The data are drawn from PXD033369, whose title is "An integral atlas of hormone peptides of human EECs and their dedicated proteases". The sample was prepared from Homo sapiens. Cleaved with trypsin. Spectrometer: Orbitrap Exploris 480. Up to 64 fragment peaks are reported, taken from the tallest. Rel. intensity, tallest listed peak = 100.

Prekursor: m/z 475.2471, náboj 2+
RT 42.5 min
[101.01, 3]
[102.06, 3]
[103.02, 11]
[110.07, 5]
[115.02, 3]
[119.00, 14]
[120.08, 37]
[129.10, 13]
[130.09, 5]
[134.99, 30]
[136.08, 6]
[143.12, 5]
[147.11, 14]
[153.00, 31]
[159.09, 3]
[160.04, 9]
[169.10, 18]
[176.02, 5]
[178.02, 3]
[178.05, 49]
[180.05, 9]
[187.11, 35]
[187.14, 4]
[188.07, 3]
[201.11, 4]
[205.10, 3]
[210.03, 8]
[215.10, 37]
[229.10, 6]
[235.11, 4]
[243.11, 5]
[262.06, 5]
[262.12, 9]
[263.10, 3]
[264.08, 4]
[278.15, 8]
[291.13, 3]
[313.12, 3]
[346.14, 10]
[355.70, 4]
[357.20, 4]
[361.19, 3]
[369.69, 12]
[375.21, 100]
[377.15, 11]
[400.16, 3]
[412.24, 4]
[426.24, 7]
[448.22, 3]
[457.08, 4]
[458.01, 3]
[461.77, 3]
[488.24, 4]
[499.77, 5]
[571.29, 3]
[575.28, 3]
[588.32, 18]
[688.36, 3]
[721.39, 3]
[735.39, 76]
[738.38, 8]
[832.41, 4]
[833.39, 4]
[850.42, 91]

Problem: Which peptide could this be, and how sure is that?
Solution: VDFNVPMK (prob. 99%)

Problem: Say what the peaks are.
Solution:
y(3)	375.21
y(7)	850.42
y(6)	735.39
b(2)	215.10
Imm-F	120.08
a(2)	187.11
y(5)	588.32
y(1)	147.11
y(1)-H2O	129.10
internal DFN	377.15
internal FN	262.12
y(2)	278.15
internal PM	229.10
y(1)-NH3	130.09
internal PM-CO	201.11
y(7)-H2O	832.41
y(7)-NH3	833.39
y(3)-H2O	357.20
internal DF-CO	235.11
b(5)	575.28
y(5)-NH3	571.29
internal DF	263.10
internal FNV	361.19

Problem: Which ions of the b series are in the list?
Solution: b2 and b5.

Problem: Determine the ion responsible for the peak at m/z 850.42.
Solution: The m/z 850.42 peak is y(7), meaning the last 7 residues (DFNVPMK), charge 1+.

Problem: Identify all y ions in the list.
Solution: y1, y2, y3, y5, y6 and y7.